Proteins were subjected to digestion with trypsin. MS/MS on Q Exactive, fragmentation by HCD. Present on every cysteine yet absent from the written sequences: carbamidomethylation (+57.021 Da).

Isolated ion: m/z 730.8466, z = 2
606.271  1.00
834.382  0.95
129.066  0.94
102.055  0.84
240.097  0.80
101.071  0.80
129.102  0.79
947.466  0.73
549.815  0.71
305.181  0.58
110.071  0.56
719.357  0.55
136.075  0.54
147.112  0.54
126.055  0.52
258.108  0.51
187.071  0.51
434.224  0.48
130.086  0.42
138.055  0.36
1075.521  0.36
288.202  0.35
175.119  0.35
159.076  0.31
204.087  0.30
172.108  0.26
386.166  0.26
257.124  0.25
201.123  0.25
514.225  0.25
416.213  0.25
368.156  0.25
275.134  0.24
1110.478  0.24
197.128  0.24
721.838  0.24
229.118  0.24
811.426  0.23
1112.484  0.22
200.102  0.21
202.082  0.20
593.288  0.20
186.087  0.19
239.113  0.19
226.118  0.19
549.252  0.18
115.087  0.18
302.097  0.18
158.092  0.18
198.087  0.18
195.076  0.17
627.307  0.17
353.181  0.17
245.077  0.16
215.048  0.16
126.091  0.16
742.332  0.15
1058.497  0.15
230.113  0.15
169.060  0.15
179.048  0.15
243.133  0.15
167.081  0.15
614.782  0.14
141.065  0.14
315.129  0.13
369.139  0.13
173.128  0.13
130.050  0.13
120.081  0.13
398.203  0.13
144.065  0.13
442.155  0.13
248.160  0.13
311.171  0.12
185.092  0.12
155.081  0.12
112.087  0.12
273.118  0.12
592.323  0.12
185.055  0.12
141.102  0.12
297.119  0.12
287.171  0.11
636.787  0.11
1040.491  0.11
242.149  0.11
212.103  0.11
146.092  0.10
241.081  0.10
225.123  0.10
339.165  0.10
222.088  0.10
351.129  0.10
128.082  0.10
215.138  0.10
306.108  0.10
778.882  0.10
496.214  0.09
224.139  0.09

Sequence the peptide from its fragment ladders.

Charge 2+ and m/z 730.8466 put the neutral mass of the precursor at 1459.679 Da.

Reading from the C-terminal end, the y series starts at water plus a proton (19.018):
y1 147.112: +128.094 = K
y2 248.160: +101.048 = T
y3 305.181: +57.021 = G
y4 434.224: +129.043 = E
y5 549.252: +115.028 = D
y6 606.271: +57.019 = G
y7 719.357: +113.086 = L/I
y8 834.382: +115.025 = D
y9 947.466: +113.084 = L/I
y10 1075.521: +128.055 = Q
MH+ - last y ion: 385.16 = a gap, not read here

b ladder as read from the N-terminus, with a proton (1.007) as the base:
b? 129.066: +128.059 = tentatively Q, or A + G, order unknown
b? 258.108: +129.042 = E
b? 386.166: +128.058 = Q
b? 514.225: +128.059 = Q
b? 627.307: +113.082 = L/I
b? 742.332: +115.025 = D

From these steps alone: <gap 128.059>EQQLDLGDEGTK. Read L as L or I.

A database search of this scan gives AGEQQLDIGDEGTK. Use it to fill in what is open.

- AG: calculated 128.059, observed 128.059
The peptide's calculated mass is 1459.679 Da.

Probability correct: 0.99
Identified fragments:
y6: 606.271
y8: 834.382
b2: 129.066
immonium E: 102.055
b3-18: 240.097
a2: 101.071
y1-18: 129.102
y9: 947.466
y3: 305.181
y7: 719.357
y1: 147.112
b3: 258.108
int. GE: 187.071
y4: 434.224
y1-17: 130.086
y10: 1075.521
int. GT: 159.076
b4: 386.166
int. QQ: 257.124
int. LD-28: 201.123
b5: 514.225
y4-18: 416.213
b4-18: 368.156
prec-18^2: 721.838
int. LD: 229.118
y11-18^2: 593.288
y5: 549.252
int. GDE: 302.097
b6: 627.307
int. DE: 245.077
b7: 742.332
y10-17: 1058.497
a3: 230.113
int. GE-18: 169.060
int. GT-18: 141.065
int. GEQ: 315.129
b4-17: 369.139
y2: 248.160
int. GEQ-18: 297.119
y3-18: 287.171
int. QL: 242.149
b5-18: 496.214